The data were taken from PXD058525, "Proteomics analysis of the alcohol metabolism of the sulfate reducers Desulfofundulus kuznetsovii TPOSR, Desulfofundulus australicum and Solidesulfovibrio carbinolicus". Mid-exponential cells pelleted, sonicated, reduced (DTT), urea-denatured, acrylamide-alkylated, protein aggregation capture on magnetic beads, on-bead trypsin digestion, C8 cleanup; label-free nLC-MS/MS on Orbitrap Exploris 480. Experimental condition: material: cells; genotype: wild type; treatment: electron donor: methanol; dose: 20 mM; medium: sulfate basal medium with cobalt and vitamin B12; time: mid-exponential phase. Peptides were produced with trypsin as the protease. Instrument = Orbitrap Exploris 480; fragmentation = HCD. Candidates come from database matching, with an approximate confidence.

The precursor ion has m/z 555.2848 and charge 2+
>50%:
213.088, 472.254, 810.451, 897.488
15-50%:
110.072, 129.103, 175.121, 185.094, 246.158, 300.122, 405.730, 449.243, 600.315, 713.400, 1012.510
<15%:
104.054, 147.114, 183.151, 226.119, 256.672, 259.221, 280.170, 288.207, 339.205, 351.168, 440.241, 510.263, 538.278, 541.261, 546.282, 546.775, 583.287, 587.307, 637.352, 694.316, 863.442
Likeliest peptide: PDSPIQPEAR
Confidence in the match: 99%
Modifications: none; Calculated monoisotopic mass: 1108.5513 Da; Precursor mass error: +3.4 ppm; Share of listed intensity explained: 78%; Cleavages seen: 8 of 9; From protein: Uncharacterized protein (C3Y92_05220, A0A4P6HJN2); Residues the ladder does not order: P7-E8
Fragment ions: 175.121 y1; 185.094 a2; 213.088 b2; 226.119 QP internal; 246.158 y2; 300.122 b3; 339.205 PIQ internal; 405.730 y7(2+); 440.241 y8-H2O(2+); 449.243 y8(2+); 472.254 y4; 510.263 b5; 546.282 p-H2O(2+); 546.775 p-NH3(2+); 583.287 y5-NH3; 600.315 y5; 713.400 y6; 810.451 y7; 897.488 y8; 1012.510 y9